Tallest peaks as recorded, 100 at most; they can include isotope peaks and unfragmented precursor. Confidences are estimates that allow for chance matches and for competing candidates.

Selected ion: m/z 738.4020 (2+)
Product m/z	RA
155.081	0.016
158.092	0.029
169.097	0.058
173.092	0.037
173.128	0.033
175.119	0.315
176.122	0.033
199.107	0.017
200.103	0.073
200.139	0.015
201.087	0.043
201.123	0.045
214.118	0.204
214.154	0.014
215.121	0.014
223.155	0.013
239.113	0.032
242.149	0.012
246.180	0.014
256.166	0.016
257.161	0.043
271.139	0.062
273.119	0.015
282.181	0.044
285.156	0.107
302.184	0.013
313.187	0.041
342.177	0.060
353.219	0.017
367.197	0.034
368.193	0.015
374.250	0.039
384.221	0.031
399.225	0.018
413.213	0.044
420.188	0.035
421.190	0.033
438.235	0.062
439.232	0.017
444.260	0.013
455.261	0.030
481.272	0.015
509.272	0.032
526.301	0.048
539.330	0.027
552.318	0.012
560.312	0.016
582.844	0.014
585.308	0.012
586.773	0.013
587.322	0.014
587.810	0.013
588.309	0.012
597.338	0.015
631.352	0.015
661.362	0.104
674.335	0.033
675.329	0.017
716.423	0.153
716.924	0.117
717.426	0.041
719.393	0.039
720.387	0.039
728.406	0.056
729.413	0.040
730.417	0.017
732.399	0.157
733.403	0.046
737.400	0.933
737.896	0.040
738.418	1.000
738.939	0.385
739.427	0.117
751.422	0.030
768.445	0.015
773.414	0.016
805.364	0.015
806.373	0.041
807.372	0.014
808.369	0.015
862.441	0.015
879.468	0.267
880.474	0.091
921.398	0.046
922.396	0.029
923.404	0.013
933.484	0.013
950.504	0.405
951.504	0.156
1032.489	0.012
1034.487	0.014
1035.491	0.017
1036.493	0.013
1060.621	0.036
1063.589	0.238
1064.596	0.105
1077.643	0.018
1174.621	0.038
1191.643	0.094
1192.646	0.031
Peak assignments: y1 at 175.119, y3 at 374.250, y6 at 661.362, y7 at 732.399, y8 at 879.468, y9 at 950.504, y10 at 1063.589, y11 at 1191.643, b3 at 214.118, b4 at 285.156, b5 at 413.213, b6 at 526.301, b7 at 597.338, y1-NH3 at 158.092, y8-NH3 at 862.441, y9-NH3 at 933.484, y11-NH3 at 1174.621, y11-H2O^2+ at 587.322, y11-NH3^2+ at 587.810, b6-NH3 at 509.272, a4 at 257.161, int AE-CO at 173.092, int AQ at 200.103, int AK at 200.139, int AE at 201.087, int QL-CO at 214.154, int QL at 242.149, int AAQ at 271.139, int AQL at 313.187, int AAAQ at 342.177, int AAQL at 384.221, y1 M+1 at 176.122, b3 M+1 at 215.121, y11-NH3^2+ M+1 at 588.309, y7 M+1 at 733.403, y8 M+1 at 880.474, y9 M+1 at 951.504, y10 M+1 at 1064.596, y11 M+1 at 1192.646
Suggested sequence: AAAAQLAFASAEAKR (very high, 99%)
PTMs: none
Molecular formula: C64H106N20O20
Error: +0.1 ppm
Explained intensity: 43%
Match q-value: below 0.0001
Source protein: Gamma-glutamyl phosphate reductase (proA, Q5LRY6)
Organism: Ruegeria pomeroyi

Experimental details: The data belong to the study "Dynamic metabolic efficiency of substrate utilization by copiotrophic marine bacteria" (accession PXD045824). Organisms in this study: Alteromonas macleodii and Ruegeria pomeroyi DSS-3. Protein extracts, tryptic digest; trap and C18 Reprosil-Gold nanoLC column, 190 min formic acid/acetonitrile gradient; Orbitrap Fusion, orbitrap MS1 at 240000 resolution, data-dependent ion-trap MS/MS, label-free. Experimental condition: strain: DSS-3; material: cells; medium: acetate. The proteins were cleaved with trypsin. Acquired on Orbitrap Fusion.